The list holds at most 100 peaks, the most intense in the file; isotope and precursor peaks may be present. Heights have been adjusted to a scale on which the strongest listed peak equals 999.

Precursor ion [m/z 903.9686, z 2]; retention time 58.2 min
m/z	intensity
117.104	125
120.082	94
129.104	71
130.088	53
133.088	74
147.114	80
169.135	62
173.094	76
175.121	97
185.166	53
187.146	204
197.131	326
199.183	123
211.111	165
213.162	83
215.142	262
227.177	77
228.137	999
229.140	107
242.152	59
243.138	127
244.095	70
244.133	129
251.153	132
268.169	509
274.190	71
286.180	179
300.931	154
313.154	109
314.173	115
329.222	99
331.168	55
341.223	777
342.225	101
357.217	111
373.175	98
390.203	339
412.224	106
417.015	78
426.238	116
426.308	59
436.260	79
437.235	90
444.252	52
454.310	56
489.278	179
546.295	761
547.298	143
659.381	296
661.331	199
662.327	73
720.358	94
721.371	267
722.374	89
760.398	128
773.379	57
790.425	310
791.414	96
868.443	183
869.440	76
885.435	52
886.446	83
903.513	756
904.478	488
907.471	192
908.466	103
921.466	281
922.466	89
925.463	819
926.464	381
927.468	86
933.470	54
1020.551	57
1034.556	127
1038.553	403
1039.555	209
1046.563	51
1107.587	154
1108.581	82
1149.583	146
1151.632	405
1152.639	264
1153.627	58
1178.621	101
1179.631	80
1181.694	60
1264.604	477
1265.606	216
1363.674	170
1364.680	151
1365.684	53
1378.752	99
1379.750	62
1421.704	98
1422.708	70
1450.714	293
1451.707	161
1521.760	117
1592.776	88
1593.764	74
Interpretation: ITAASVDDLMMIGVNEK (firm)
Mods: none
Monoisotopic mass: 1805.8903 Da
Precursor error: +17.9 ppm
Matched intensity: 40%
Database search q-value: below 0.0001
Observed mass: 1805.923 Da
Residues the ladder does not order: I1-T2, N15-E16
Explained peaks: y5 at 546.295; b3-H2O at 268.169; y11 at 1264.604; y3 at 390.203; b2-H2O at 197.131; y7 at 790.425; y6 at 659.381; y13 at 1450.714; y8 at 921.466; b2 at 215.142; y11 isotope at 1265.606; a2 at 187.146; b9-H2O at 868.443; b3 at 286.180; y4 at 489.278; y12 at 1363.674; y13 isotope at 1451.707; y12 isotope at 1364.680; y10 at 1149.583; y5 isotope at 547.298; int TAA at 244.133; y9 at 1034.556; y14 at 1521.760; b5-H2O at 426.238; b4 at 357.217; a4 at 329.222; y3-NH3 at 373.175; y8 isotope at 922.466; y15 at 1592.776; y1 at 147.114; b9-H2O isotope at 869.440; y1-H2O at 129.104; b8 at 773.379; int TAAS at 331.168; y12 2nd isotope at 1365.684; y1-NH3 at 130.088; b5 at 444.252

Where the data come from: Experimental condition: material: bacterial cells; medium: meat simulation medium; time: exponential growth phase. Proteins were proteolysed with trypsin. Data were collected with HCD fragmentation on Q Exactive HF-X.